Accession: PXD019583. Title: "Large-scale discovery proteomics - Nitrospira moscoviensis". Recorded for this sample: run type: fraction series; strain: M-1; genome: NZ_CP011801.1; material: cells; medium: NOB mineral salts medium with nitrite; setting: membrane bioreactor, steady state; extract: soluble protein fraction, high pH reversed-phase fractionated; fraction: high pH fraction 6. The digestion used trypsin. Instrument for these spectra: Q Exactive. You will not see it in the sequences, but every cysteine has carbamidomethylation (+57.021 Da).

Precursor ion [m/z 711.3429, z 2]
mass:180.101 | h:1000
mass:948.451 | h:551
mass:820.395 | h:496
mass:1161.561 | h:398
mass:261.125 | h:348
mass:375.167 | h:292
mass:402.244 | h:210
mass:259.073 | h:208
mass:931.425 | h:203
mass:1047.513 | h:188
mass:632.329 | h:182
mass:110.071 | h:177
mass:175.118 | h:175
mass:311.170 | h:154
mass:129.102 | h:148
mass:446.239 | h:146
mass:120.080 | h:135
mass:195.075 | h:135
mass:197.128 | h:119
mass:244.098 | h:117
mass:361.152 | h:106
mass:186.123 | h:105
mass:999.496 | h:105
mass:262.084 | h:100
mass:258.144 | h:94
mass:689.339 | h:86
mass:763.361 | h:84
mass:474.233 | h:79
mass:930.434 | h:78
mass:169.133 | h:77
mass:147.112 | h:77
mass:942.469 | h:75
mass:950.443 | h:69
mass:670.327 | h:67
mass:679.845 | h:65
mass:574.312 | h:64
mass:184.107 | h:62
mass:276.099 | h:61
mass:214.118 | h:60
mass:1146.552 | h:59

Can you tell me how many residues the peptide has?
Number of residues: 13.

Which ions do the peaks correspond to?
  175.12 y1+
  186.12 int NV-CO
  197.13 b2-CH4SO+
  214.12 int NV
  261.13 b2+
  262.08 int M[Oxidation]N
  311.17 b3-CH4SO+
  361.15 int M[Oxidation]NV
  375.17 b3+
  402.24 y4+
  446.24 a4+
  474.23 b4+
  632.33 y6+
  820.40 y8+
  930.43 y9-H2O+
  931.43 y9-NH3+
  948.45 y9+
  1047.51 y10+
  1161.56 y11+

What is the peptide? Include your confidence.
LM[Oxidation]NVQGMTEGGLR [0.99]

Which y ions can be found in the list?
y1, y4, y6, y8, y9, y10 and y11.

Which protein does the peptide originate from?
FeS cluster assembly protein (iscA, A0A0K2GJ83), residues 26 to 38.

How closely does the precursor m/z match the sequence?
The calculated m/z equals 711.3474; accordingly, the error equals -6.3 ppm.

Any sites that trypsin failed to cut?
No missed sites.